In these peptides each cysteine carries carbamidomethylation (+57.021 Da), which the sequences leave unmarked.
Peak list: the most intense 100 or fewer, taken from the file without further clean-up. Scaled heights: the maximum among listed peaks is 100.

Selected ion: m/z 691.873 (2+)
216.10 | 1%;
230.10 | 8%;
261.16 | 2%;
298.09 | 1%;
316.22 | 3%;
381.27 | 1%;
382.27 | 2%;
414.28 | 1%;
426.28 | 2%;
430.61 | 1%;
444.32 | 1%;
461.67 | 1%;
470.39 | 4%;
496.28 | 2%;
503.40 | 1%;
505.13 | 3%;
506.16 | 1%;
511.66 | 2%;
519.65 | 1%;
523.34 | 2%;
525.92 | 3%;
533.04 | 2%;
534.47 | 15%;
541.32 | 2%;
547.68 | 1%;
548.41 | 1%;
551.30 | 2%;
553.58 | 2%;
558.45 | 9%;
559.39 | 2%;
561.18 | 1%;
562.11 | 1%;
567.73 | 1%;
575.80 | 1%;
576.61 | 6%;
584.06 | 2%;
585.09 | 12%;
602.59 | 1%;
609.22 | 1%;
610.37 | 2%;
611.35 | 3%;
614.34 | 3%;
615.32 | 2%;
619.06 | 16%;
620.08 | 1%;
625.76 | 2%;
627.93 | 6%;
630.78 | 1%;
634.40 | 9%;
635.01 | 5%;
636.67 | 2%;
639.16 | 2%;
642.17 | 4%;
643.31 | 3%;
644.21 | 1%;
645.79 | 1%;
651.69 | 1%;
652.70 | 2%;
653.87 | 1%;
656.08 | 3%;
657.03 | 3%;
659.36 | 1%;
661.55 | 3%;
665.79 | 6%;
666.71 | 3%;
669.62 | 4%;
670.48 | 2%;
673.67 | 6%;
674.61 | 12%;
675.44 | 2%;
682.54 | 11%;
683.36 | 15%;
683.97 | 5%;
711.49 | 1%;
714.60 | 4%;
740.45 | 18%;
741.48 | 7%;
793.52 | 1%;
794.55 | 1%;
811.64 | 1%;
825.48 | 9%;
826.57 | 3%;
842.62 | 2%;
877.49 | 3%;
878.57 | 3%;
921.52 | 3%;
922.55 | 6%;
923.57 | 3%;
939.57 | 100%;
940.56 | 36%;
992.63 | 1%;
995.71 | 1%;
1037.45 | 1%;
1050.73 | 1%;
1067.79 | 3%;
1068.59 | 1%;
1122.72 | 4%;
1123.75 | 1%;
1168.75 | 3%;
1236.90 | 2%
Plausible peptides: {"DVTKPQRPSLNQ": "99%"}
Elemental formula: C58H99N19O20; Monoisotopic mass: 1381.7314 Da; Bonds covered: 8 of 11; Precursor neutral mass: 1381.731 Da; Peptide ends: one end was not made by the enzyme; Residues whose order the peaks leave open: P5-Q6, P8-L10
What each peak is: 939.57 is y8, 940.56 is y8 iso1, 619.06 is b11++, 534.47 is y9++, 585.09 is y10++, 825.48 is b7, 634.40 is y11++, 558.45 is y5, 470.39 is y8++, 669.62 is b6, 714.60 is y6, 1122.72 is b10, 826.57 is b7 iso1, 1168.75 is y10, 316.22 is b3, 1067.79 is y9, 921.52 is y8-H2O, 1236.90 is b11, 559.39 is y5 iso1, 670.48 is b6 iso1, 1123.75 is b10 iso1

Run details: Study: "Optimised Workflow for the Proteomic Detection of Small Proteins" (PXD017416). Sample origin: Bacillus subtilis subsp. subtilis str. 168. The sample: strain: 168 trp+; material: cells (intracellular proteins); extract: Lys-C digest; method: LTQ Orbitrap Elite, CID. MS/MS fragmentation: CID. MS2 resolution: low (0.5 m/z tolerance).